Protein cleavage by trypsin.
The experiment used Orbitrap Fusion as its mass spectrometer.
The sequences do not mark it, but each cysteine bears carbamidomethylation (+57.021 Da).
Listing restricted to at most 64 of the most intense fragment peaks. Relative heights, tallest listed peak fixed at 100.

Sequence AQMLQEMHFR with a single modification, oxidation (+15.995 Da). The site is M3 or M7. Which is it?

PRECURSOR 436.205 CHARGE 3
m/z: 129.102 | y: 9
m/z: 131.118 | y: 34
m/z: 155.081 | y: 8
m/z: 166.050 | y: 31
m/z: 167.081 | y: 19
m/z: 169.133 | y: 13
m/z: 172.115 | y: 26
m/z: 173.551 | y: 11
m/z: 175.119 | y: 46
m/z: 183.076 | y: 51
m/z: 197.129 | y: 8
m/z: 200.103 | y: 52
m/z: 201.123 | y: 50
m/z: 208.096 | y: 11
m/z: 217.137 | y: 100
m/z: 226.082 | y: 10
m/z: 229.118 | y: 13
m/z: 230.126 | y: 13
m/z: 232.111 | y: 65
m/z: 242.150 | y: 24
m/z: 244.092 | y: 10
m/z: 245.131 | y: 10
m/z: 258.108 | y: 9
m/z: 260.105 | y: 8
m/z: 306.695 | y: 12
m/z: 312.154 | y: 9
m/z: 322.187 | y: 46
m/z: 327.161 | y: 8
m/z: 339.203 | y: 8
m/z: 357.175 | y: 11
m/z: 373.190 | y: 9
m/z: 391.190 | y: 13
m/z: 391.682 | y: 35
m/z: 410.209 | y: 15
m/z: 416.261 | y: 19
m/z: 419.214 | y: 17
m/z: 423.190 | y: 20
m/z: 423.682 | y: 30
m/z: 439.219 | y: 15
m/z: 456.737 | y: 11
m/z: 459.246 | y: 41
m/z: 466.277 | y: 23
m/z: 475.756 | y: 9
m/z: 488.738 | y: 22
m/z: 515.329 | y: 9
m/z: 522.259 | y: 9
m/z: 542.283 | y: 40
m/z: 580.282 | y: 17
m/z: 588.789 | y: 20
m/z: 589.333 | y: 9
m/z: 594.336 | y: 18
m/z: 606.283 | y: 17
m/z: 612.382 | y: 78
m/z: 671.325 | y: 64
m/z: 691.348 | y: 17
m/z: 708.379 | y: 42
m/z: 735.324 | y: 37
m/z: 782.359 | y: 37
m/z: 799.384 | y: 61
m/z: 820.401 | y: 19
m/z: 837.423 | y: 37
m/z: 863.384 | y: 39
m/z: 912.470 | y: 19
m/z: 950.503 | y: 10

Assigned site M7: AQMLQEM[Oxidation]HFR. The observation of y7++ at 488.738, y5 at 735.324 and y6 at 863.384 is consistent with M7 and inconsistent with M3.

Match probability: 0.99
Identified fragments: {"y1": 175.119, "y2": 322.187, "y3": 459.246, "y3++": 230.126, "y4": 606.283, "y5": 735.324, "y6": 863.384, "y7++": 488.738, "b2": 200.103, "y4-CH4SO": 542.283, "y5-CH4SO": 671.325, "y6-CH4SO": 799.384, "y6-H2O++": 423.190, "y6-NH3++": 423.682, "y7-CH4SO": 912.470, "y7-CH4SO++": 456.737, "b2-NH3": 183.076, "QML internal": 373.190}
Probably co-isolated: LQDLENQYRK (3+), giving b2 242.150, b3 357.175, y3 466.277, y4 594.336, y5 708.379, y6 837.423, y7 950.503